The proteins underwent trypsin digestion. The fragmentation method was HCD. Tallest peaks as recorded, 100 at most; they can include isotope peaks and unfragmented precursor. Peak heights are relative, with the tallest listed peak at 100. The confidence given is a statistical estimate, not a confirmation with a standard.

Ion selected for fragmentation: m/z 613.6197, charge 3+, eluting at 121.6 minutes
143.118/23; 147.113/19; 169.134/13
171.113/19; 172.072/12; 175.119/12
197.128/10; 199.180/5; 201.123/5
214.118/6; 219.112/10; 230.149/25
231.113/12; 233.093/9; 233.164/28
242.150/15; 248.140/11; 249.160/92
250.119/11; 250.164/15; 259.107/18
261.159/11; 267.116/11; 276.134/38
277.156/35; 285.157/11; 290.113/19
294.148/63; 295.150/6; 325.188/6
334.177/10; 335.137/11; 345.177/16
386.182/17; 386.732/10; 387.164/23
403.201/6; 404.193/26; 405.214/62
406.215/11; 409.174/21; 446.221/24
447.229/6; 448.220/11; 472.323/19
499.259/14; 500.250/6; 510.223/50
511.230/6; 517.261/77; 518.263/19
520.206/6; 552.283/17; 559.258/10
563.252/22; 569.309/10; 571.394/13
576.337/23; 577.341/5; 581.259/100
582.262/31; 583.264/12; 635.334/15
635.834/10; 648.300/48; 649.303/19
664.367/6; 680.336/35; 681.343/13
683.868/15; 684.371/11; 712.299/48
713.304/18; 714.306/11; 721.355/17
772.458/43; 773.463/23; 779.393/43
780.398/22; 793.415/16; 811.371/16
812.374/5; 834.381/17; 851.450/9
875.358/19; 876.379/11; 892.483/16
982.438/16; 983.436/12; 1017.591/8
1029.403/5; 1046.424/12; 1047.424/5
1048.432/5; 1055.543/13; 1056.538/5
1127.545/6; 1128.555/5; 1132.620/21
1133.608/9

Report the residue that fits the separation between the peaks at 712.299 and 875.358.
Here the gap is 163.059, a match for tyrosine (Y) with its residue mass of 163.063.

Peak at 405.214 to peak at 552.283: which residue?
Observed difference: 147.069. Matching residue: phenylalanine (F). Residue mass: 147.068.

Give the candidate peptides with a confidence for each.
YIQFQIGNYMATDM[+15.9949]K (99%)

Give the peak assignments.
[(581.259, "y5"), (249.160, "a2"), (517.261, "y5-CH4SO"), (294.148, "y2"), (405.214, "b3"), (510.223, "y4"), (648.300, "y6-CH4SO"), (712.299, "y6"), (277.156, "b2"), (680.336, "b5"), (582.262, "y5 13C"), (404.193, "QFQ internal"), (230.149, "y2-CH4SO"), (446.221, "y4-CH4SO"), (563.252, "y5-H2O"), (409.174, "y3"), (518.263, "y5-CH4SO 13C"), (649.303, "y6-CH4SO 13C"), (875.358, "y7"), (147.113, "y1"), (713.304, "y6 13C"), (552.283, "b4"), (793.415, "b6"), (345.177, "y3-CH4SO"), (250.164, "a2 13C"), (681.343, "b5 13C"), (1046.424, "y9"), (583.264, "y5 13C2"), (335.137, "GNY internal"), (406.215, "b3 13C"), (714.306, "y6 13C2"), (448.220, "IGNY internal"), (285.157, "IGN internal"), (447.229, "y4-CH4SO 13C"), (295.150, "y2 13C"), (511.230, "y4 13C"), (1127.545, "b9"), (1029.403, "y9-NH3"), (1048.432, "y9 13C2"), (1128.555, "b9 13C"), (1047.424, "y9 13C")]

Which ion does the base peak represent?
The peak at m/z 581.259 is y5: the last 5 residues (ATDMK), charge 1+.

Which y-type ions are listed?
y1, y2, y3, y4, y5, y6, y7 and y9.

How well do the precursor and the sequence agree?
Error in ppm: -0.3 (calculated m/z 613.6199).

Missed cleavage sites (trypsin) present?
There are none.